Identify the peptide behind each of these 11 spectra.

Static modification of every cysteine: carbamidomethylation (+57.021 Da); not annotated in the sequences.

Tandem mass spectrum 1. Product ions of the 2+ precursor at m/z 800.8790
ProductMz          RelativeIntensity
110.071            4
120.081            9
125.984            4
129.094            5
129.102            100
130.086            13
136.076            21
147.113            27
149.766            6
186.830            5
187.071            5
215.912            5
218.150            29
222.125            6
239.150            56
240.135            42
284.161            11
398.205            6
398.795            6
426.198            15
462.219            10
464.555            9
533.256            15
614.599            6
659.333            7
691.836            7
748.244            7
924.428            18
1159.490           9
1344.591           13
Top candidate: QKGESFYLDADEAK - 90%
Labelled peaks: 120.08 = immonium F; 129.10 = y1-H2O; 130.09 = y1-NH3; 136.08 = immonium Y; 147.11 = y1; 187.07 = GE internal; 218.15 = y2; 239.15 = b2-H2O; 240.14 = b2-NH3; 426.20 = b4-NH3; 462.22 = y4; 533.26 = y5; 924.43 = y8; 1344.59 = y12

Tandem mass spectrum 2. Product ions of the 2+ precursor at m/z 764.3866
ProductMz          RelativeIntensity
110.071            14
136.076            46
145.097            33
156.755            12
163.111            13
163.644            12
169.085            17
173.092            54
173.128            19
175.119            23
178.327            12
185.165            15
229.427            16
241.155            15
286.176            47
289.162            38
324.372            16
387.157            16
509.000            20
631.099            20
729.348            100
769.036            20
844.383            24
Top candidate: TAIVEAVDPDLDNR - 90%
Labelled peaks: 145.10 = a2; 173.09 = b2; 175.12 = y1; 286.18 = b3; 289.16 = y2; 387.16 = y3-NH3; 729.35 = y6; 844.38 = y7

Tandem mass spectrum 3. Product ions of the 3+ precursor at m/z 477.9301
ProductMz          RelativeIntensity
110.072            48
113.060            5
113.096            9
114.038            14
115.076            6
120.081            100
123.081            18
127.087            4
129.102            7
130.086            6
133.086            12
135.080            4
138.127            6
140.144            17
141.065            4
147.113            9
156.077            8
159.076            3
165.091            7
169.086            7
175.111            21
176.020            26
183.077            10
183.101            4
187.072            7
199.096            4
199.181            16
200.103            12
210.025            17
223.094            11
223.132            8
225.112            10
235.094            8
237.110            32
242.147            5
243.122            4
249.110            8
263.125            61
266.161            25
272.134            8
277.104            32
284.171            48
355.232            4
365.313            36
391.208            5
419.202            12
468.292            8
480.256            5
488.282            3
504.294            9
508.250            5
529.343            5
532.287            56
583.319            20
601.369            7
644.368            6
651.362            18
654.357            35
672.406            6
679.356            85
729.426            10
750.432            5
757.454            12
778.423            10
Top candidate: DRFLFVADAIHK - 99%
Labelled peaks: 110.07 = immonium H; 120.08 = immonium F; 129.10 = y1-H2O; 130.09 = y1-NH3; 147.11 = y1; 159.08 = AD-CO internal; 187.07 = AD internal; 266.16 = y2-H2O; 272.13 = b2; 284.17 = y2; 391.21 = a3; 419.20 = b3; 468.29 = y4; 504.29 = a4; 532.29 = b4; 583.32 = y5; 651.36 = a5; 654.36 = y6; 679.36 = b5; 750.43 = a6; 778.42 = b6

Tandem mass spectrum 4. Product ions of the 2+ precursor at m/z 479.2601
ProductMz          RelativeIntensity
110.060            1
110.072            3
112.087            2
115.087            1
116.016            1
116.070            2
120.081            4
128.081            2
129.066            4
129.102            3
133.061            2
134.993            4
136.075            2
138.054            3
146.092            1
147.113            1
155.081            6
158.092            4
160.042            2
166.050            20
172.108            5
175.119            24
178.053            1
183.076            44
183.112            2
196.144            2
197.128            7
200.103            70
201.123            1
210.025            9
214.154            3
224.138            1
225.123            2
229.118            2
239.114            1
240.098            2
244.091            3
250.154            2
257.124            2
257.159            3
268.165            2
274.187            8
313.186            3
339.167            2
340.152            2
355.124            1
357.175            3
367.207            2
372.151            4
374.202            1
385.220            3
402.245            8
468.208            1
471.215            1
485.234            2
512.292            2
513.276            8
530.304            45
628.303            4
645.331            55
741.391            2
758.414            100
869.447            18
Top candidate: AQLDQQVR - 99%
Labelled peaks: 112.09 = immonium R-NH3; 158.09 = y1-NH3; 172.11 = a2; 175.12 = y1; 183.08 = b2-NH3; 200.10 = b2; 201.12 = LD-CO internal; 229.12 = LD internal; 244.09 = DQ internal; 257.12 = QQ internal; 257.16 = y2-NH3; 274.19 = y2; 313.19 = b3; 357.18 = QLD internal; 372.15 = DQQ internal; 385.22 = y3-NH3; 402.25 = y3; 485.23 = QLDQ internal; 512.29 = y4-H2O; 513.28 = y4-NH3; 530.30 = y4; 628.30 = y5-NH3; 645.33 = y5; 741.39 = y6-NH3; 758.41 = y6; 869.45 = y7-NH3

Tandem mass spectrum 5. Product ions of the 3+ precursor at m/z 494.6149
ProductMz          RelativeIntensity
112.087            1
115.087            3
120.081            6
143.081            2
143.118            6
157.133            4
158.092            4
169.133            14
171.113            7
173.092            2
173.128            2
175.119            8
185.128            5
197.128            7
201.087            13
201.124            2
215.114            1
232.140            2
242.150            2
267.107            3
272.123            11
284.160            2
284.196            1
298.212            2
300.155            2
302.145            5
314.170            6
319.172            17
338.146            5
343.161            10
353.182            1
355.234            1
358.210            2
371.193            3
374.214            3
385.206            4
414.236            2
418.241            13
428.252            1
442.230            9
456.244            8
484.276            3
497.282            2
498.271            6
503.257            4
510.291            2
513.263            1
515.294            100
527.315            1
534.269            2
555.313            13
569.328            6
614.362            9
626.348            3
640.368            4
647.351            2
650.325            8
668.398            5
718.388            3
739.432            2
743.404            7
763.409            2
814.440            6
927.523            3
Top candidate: VAAEAILAEVPVSGR - 99%
Labelled peaks: 112.09 = immonium R-NH3; 115.09 = AA-CO internal; 143.08 = AA internal; 143.12 = a2; 157.13 = AI-CO internal; 158.09 = y1-NH3; 169.13 = VP-CO internal; 171.11 = b2; 173.09 = AE-CO internal; 175.12 = y1; 185.13 = AI internal; 197.13 = VP internal; 201.09 = AE internal; 215.11 = y2-NH3; 232.14 = y2; 242.15 = b3; 272.12 = AAE internal; 284.16 = PVS internal; 298.21 = AIL internal; 300.16 = AEV internal; 302.15 = y3-NH3; 314.17 = EAI internal; 319.17 = y3; 343.16 = AAEA internal; 353.18 = b4-H2O; 371.19 = b4; 385.21 = AEAI internal; 414.24 = a5; 418.24 = y4; 442.23 = b5; 497.28 = y5-H2O; 498.27 = y5-NH3; 515.29 = y5; 527.32 = a6; 555.31 = b6; 614.36 = y6; 668.40 = b7; 739.43 = b8; 743.40 = y7; 814.44 = y8; 927.52 = y9

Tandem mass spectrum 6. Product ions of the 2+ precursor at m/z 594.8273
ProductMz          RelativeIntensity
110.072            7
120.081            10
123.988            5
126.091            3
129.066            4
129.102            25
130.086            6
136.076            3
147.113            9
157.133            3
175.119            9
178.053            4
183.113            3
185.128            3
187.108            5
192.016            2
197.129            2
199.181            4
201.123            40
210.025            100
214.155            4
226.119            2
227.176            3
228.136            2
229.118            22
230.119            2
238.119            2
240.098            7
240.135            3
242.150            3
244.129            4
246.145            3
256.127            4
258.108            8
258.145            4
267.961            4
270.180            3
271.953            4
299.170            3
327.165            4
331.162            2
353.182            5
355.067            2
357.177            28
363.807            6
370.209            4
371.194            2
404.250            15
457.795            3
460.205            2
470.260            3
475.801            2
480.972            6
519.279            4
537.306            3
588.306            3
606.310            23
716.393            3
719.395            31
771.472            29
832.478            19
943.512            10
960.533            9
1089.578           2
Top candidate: VEQLLSDKEK - 99%
Labelled peaks: 129.10 = y1-H2O; 130.09 = y1-NH3; 147.11 = y1; 199.18 = LL-CO internal; 201.12 = a2; 214.16 = QL-CO internal; 227.18 = LL internal; 229.12 = b2; 240.10 = EQ-H2O internal; 242.15 = QL internal; 244.13 = DK internal; 258.11 = EQ internal; 258.15 = y2-H2O; 331.16 = SDK internal; 353.18 = EQL-H2O internal; 357.18 = b3; 371.19 = EQL internal; 404.25 = y3; 460.21 = SDKE internal; 470.26 = b4; 519.28 = y4; 606.31 = y5; 719.40 = y6; 832.48 = y7; 943.51 = y8-NH3; 960.53 = y8; 1089.58 = y9

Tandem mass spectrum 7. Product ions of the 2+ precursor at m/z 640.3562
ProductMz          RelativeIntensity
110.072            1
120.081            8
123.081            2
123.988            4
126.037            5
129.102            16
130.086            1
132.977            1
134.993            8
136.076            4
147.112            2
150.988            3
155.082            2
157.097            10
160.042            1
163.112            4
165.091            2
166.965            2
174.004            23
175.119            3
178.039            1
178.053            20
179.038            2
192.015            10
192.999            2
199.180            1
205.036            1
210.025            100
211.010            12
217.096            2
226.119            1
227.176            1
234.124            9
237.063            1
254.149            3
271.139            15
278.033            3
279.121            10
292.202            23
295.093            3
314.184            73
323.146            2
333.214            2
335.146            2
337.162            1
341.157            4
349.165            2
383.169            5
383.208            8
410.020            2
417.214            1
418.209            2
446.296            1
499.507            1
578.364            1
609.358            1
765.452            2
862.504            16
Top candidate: GVNFPGVYLSVK - 99%
Labelled peaks: 120.08 = immonium F; 129.10 = a2; 130.09 = y1-NH3; 136.08 = immonium Y; 147.11 = y1; 157.10 = b2; 271.14 = b3; 333.21 = y3; 418.21 = b4; 446.30 = y4; 609.36 = y5; 765.45 = y7; 862.50 = y8

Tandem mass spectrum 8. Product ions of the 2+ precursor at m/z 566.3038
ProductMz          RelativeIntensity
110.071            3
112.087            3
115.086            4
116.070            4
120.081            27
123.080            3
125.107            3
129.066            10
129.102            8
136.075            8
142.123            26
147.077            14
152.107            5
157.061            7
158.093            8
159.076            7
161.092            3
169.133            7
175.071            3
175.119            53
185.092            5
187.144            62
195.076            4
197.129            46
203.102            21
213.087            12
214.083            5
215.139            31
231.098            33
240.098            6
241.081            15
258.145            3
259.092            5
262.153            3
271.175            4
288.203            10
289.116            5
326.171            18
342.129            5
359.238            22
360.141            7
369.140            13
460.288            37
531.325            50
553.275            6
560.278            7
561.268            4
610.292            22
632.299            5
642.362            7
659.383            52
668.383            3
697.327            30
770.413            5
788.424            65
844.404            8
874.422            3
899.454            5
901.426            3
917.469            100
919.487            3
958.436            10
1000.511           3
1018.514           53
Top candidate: ITEEQATALR - 99%
Labelled peaks: 112.09 = immonium R-NH3; 158.09 = y1-NH3; 175.12 = y1; 187.14 = a2; 197.13 = b2-H2O; 203.10 = TE-CO internal; 213.09 = TE-H2O internal; 215.14 = b2; 231.10 = TE internal; 241.08 = EE-H2O internal; 259.09 = EE internal; 271.18 = y2-NH3; 288.20 = y2; 326.17 = b3-H2O; 342.13 = TEE-H2O internal; 359.24 = y3; 360.14 = TEE internal; 460.29 = y4; 531.33 = y5; 642.36 = y6-NH3; 659.38 = y6; 770.41 = y7-H2O; 788.42 = y7; 844.40 = b8; 899.45 = y8-H2O; 917.47 = y8; 1000.51 = y9-H2O; 1018.51 = y9

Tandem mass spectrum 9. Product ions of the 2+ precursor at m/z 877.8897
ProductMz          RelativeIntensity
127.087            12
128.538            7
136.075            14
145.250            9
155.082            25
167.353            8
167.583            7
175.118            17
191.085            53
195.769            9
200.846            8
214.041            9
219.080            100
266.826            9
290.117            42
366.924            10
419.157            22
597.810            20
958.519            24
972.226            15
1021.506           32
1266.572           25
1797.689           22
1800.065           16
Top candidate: M[+15.9949]AAEADEPLEM[+15.9949]NFVR - 90%
Labelled peaks: 155.08 = b2-CH4SO; 175.12 = y1; 191.09 = a2; 219.08 = b2; 290.12 = b3; 419.16 = b4; 1021.51 = y8

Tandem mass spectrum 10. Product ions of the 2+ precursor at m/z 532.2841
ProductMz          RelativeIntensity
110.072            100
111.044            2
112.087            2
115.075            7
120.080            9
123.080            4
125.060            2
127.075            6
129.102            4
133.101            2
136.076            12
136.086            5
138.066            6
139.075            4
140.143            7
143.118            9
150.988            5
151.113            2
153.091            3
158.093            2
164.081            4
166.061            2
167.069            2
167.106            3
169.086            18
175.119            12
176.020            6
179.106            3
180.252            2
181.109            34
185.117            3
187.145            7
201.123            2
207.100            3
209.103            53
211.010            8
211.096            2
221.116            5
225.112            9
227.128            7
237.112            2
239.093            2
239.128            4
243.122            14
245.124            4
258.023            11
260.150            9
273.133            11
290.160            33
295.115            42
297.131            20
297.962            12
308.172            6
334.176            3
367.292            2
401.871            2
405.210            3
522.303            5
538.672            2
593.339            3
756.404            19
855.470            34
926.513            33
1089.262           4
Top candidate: HAVYAFLSR - 90%
Labelled peaks: 110.07 = immonium H; 112.09 = immonium R-NH3; 120.08 = immonium F; 136.08 = immonium Y; 158.09 = y1-NH3; 175.12 = y1; 181.11 = a2; 201.12 = LS internal; 209.10 = b2; 245.12 = y2-NH3; 290.16 = b3-H2O; 308.17 = b3; 334.18 = AVY internal; 405.21 = AVYA internal; 522.30 = y4; 593.34 = y5; 756.40 = y6; 855.47 = y7; 926.51 = y8

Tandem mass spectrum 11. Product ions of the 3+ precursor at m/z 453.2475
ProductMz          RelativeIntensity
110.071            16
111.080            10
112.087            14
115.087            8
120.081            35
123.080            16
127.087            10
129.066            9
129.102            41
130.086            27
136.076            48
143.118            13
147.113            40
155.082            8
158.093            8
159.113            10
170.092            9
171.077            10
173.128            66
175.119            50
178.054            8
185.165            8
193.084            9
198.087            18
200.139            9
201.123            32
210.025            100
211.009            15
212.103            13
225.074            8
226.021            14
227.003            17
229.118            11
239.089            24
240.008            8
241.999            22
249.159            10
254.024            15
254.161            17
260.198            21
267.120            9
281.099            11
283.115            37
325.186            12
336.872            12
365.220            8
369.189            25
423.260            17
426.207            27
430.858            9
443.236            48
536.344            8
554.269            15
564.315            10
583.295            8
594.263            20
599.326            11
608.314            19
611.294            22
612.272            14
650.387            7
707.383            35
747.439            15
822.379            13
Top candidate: RPDGQGPNIYLK - 99%
Labelled peaks: 112.09 = immonium R-NH3; 129.10 = y1-H2O; 130.09 = y1-NH3; 136.08 = immonium Y; 147.11 = y1; 254.16 = b2; 260.20 = y2; 325.19 = PNI internal; 369.19 = b3; 423.26 = y3; 426.21 = b4; 536.34 = y4; 554.27 = b5; 583.30 = a6; 594.26 = b6-NH3; 611.29 = b6; 650.39 = y5; 747.44 = y6; 822.38 = b8

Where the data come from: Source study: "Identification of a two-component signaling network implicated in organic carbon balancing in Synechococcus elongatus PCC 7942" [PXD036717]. In terms of species, the sample is from Synechococcus elongatus PCC 7942 = FACHB-805. The peptides come from proteins digested with trypsin. Instrument used: Q Exactive. Fragment peaks have been charge-reduced to 1+ wherever their charge could be determined.